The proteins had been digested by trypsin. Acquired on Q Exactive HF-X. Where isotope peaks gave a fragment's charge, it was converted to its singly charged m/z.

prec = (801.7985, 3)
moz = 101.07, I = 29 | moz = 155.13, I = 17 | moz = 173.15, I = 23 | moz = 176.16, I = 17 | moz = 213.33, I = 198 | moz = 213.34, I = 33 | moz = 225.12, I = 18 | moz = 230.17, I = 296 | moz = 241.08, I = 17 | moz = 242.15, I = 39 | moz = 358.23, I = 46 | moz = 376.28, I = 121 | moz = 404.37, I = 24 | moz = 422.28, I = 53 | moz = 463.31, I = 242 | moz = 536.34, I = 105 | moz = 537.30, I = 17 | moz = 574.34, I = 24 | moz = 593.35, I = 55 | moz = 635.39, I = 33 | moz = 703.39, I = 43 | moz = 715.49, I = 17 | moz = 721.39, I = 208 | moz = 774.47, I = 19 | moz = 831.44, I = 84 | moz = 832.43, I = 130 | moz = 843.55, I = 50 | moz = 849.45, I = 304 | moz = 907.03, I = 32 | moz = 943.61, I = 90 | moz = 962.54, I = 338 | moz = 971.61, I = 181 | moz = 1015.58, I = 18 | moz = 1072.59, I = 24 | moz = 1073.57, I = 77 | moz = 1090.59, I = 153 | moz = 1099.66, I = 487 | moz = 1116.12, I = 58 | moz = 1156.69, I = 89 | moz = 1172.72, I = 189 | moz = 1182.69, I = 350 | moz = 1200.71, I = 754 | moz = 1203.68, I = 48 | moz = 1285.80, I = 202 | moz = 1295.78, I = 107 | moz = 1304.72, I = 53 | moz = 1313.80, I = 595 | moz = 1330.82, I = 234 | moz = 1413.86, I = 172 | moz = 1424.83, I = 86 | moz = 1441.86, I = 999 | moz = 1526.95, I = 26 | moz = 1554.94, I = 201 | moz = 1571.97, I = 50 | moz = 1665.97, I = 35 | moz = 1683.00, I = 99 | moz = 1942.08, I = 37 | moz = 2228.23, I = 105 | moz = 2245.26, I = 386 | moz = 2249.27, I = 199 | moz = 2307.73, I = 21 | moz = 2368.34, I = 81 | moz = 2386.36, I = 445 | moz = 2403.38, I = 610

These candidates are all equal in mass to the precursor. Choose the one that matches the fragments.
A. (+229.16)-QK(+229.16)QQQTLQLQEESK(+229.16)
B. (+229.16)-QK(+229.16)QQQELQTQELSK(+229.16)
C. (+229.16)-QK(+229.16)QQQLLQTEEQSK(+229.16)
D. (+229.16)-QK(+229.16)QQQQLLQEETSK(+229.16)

Select A ((+229.16)-QK(+229.16)QQQTLQLQEESK(+229.16)). How many b and y ions match? 19 for A, 9 for B, 12 for C and 9 for D.

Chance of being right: 99%
Assignments: y1 at 376.28; y2 at 463.31; y4 at 721.39; y5 at 849.45; y6 at 962.54; y7 at 1090.59; y8 at 1203.68; y9 at 1304.72; b1 at 358.23; b2 at 715.49; b3 at 843.55; b3++ at 422.28; b4 at 971.61; b5 at 1099.66; b6 at 1200.71; b7 at 1313.80; b8 at 1441.86; b9 at 1554.94; b10 at 1683.00; y3-H2O at 574.34; y4-H2O at 703.39; y5-H2O at 831.44; y5-NH3 at 832.43; y7-H2O at 1072.59; y7-NH3 at 1073.57; b6-H2O at 1182.69; b7-H2O at 1295.78; b8-NH3 at 1424.83; b10-NH3 at 1665.97; a4 at 943.61; a6 at 1172.72; a7 at 1285.80; a8 at 1413.86; a9 at 1526.95; parent at 2403.38; int LQ at 242.15; Imm-Q at 101.07; intact tag at 230.17